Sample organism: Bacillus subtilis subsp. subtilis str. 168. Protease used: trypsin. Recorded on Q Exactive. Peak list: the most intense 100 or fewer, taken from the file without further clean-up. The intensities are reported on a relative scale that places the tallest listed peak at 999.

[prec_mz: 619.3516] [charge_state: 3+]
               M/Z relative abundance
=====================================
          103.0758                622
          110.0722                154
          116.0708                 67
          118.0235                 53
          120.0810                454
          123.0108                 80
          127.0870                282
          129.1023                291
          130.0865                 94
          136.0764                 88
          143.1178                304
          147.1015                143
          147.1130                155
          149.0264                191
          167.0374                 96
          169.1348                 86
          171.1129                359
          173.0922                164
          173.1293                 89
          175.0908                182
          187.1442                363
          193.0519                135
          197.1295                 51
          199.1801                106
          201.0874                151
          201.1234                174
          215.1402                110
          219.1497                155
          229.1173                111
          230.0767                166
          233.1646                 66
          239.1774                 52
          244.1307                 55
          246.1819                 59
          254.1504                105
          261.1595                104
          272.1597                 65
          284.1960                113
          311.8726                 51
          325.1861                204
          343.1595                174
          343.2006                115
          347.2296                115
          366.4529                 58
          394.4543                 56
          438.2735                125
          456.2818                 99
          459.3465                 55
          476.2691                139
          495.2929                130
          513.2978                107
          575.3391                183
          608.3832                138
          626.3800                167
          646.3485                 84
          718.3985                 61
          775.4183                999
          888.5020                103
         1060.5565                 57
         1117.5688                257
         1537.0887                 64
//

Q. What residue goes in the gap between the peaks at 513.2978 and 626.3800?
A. Taking the difference yields 113.0822, in agreement with leucine or isoleucine (L/I), residue mass 113.0841.

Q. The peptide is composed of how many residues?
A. Number of residues: 19.

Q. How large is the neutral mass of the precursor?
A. 1855.033 Da, i.e. (m/z − 1.00728) × 3.

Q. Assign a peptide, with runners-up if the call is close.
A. VATAIGLLGGDIGE(me)VETVK (good, 90%)

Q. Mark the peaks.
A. {"775.4183": "y7", "171.1129": "b2", "143.1178": "a2", "129.1023": "y1-H2O", "1117.5688": "y11", "325.1861": "b4-H2O", "575.3391": "y5", "201.1234": "int(TV)", "343.1595": "int(LGGD)", "626.3800": "b7", "230.0767": "int(GGD)", "173.0922": "int(AT)", "147.1130": "y1", "201.0874": "int(GE(me))", "476.2691": "y4", "608.3832": "b7-H2O", "495.2929": "b6-H2O", "438.2735": "b5-H2O", "347.2296": "y3", "343.2006": "b4", "284.1960": "int(IGL)", "229.1173": "int(DI)", "513.2978": "b6", "254.1504": "b3-H2O", "888.5020": "y8", "456.2818": "b5", "130.0865": "y1-NH3", "173.1293": "int(TV-CO)", "272.1597": "b3", "718.3985": "y6", "246.1819": "y2", "1060.5565": "y10", "244.1307": "int(ATA)"}

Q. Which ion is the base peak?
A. It is y7 at m/z 775.4183: the last 7 residues (GEVETVK), charge 1+.